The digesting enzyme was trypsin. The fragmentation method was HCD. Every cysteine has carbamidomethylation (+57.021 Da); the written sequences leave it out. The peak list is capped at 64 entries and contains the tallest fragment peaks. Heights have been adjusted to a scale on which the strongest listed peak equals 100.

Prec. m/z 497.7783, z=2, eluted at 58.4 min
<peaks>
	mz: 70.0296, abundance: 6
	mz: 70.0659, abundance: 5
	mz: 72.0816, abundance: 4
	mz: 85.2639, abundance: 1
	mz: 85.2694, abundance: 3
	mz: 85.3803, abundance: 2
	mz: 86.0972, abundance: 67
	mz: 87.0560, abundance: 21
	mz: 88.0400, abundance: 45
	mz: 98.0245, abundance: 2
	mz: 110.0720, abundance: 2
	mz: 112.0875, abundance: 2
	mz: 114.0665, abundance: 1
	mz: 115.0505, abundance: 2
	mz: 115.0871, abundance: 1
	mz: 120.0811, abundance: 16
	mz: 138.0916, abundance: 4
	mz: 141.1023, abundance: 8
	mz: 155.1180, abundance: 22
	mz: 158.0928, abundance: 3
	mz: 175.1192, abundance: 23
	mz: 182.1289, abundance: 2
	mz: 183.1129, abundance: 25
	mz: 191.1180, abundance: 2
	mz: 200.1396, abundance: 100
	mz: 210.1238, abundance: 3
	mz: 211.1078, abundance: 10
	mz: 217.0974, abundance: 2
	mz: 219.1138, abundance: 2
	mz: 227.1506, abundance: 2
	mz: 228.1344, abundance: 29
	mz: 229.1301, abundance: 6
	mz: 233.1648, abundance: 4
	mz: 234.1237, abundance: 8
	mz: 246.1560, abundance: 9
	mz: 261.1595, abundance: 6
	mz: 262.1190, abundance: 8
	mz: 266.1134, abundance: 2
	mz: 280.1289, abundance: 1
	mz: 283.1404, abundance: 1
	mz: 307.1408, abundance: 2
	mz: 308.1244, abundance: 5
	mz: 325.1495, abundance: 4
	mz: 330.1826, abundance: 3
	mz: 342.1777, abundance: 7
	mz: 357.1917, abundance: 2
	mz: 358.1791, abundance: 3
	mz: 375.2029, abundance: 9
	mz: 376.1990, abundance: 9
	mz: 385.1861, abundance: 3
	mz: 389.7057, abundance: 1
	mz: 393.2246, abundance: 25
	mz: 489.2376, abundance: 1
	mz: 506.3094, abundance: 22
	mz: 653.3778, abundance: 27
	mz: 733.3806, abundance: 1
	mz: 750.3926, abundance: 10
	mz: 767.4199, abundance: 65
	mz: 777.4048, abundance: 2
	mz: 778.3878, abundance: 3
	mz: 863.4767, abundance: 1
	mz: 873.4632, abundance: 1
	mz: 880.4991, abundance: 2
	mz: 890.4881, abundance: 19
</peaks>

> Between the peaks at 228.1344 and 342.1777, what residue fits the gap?
Spacing 114.0433 -> asparagine (N), residue mass 114.0429.

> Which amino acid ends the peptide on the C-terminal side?
R, that is, arginine.

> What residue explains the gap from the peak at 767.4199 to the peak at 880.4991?
The residue matching the gap of 113.0792 is leucine or isoleucine (L/I), residue mass 113.0841.

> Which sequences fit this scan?
NLNFLFAR, almost certain, 99%

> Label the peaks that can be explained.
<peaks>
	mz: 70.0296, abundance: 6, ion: unknown
	mz: 70.0659, abundance: 5, ion: unknown
	mz: 72.0816, abundance: 4, ion: unknown
	mz: 85.2639, abundance: 1, ion: unknown
	mz: 85.2694, abundance: 3, ion: unknown
	mz: 85.3803, abundance: 2, ion: unknown
	mz: 86.0972, abundance: 67, ion: imm. L/I
	mz: 87.0560, abundance: 21, ion: a1
	mz: 88.0400, abundance: 45, ion: unknown
	mz: 98.0245, abundance: 2, ion: unknown
	mz: 110.0720, abundance: 2, ion: unknown
	mz: 112.0875, abundance: 2, ion: imm. R-NH3
	mz: 114.0665, abundance: 1, ion: unknown
	mz: 115.0505, abundance: 2, ion: unknown
	mz: 115.0871, abundance: 1, ion: unknown
	mz: 120.0811, abundance: 16, ion: imm. F
	mz: 138.0916, abundance: 4, ion: unknown
	mz: 141.1023, abundance: 8, ion: unknown
	mz: 155.1180, abundance: 22, ion: unknown
	mz: 158.0928, abundance: 3, ion: y1-NH3
	mz: 175.1192, abundance: 23, ion: y1
	mz: 182.1289, abundance: 2, ion: unknown
	mz: 183.1129, abundance: 25, ion: unknown
	mz: 191.1180, abundance: 2, ion: internal FA-CO
	mz: 200.1396, abundance: 100, ion: a2
	mz: 210.1238, abundance: 3, ion: b2-H2O
	mz: 211.1078, abundance: 10, ion: b2-NH3
	mz: 217.0974, abundance: 2, ion: unknown
	mz: 219.1138, abundance: 2, ion: internal FA
	mz: 227.1506, abundance: 2, ion: unknown
	mz: 228.1344, abundance: 29, ion: b2
	mz: 229.1301, abundance: 6, ion: y2-NH3
	mz: 233.1648, abundance: 4, ion: internal FL-CO
	mz: 234.1237, abundance: 8, ion: internal NF-CO
	mz: 246.1560, abundance: 9, ion: y2
	mz: 261.1595, abundance: 6, ion: internal FL
	mz: 262.1190, abundance: 8, ion: internal NF
	mz: 266.1134, abundance: 2, ion: unknown
	mz: 280.1289, abundance: 1, ion: unknown
	mz: 283.1404, abundance: 1, ion: unknown
	mz: 307.1408, abundance: 2, ion: unknown
	mz: 308.1244, abundance: 5, ion: unknown
	mz: 325.1495, abundance: 4, ion: b3-NH3
	mz: 330.1826, abundance: 3, ion: unknown
	mz: 342.1777, abundance: 7, ion: b3
	mz: 357.1917, abundance: 2, ion: unknown
	mz: 358.1791, abundance: 3, ion: unknown
	mz: 375.2029, abundance: 9, ion: internal LNF
	mz: 376.1990, abundance: 9, ion: y3-NH3
	mz: 385.1861, abundance: 3, ion: unknown
	mz: 389.7057, abundance: 1, ion: unknown
	mz: 393.2246, abundance: 25, ion: y3
	mz: 489.2376, abundance: 1, ion: unknown
	mz: 506.3094, abundance: 22, ion: y4
	mz: 653.3778, abundance: 27, ion: y5
	mz: 733.3806, abundance: 1, ion: unknown
	mz: 750.3926, abundance: 10, ion: y6-NH3
	mz: 767.4199, abundance: 65, ion: y6
	mz: 777.4048, abundance: 2, ion: unknown
	mz: 778.3878, abundance: 3, ion: unknown
	mz: 863.4767, abundance: 1, ion: y7-NH3
	mz: 873.4632, abundance: 1, ion: unknown
	mz: 880.4991, abundance: 2, ion: y7
	mz: 890.4881, abundance: 19, ion: unknown
</peaks>

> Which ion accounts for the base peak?
Peak at m/z 200.1396, assigned a2: the first 2 residues (NL), charge 1+, minus CO.

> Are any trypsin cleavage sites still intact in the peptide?
No site was missed.

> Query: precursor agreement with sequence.
A theoretical m/z of 497.7771 puts the error at +2.5 ppm.